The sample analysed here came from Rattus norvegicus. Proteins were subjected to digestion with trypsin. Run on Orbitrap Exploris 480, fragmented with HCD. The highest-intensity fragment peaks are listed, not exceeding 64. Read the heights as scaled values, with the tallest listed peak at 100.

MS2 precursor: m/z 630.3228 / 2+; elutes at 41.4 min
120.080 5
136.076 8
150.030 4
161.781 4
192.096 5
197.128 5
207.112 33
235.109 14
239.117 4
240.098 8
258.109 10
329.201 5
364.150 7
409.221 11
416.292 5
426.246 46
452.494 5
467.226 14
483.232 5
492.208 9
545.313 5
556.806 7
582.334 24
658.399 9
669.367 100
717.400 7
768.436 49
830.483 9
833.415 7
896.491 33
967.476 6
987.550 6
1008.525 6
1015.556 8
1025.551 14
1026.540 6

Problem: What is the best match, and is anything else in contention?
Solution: SFEQVSGVPGPR
Certainty: 0.99

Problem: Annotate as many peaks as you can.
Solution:
| m/z | ion |
|---|---|
| 120.080 | F immonium |
| 197.128 | internal VP |
| 207.112 | a(2) |
| 235.109 | b(2) |
| 240.098 | internal EQ-18 |
| 258.109 | internal EQ |
| 364.150 | b(3) |
| 409.221 | y(4)-17 |
| 426.246 | y(4) |
| 492.208 | b(4) |
| 582.334 | y(6) |
| 669.367 | y(7) |
| 768.436 | y(8) |
| 896.491 | y(9) |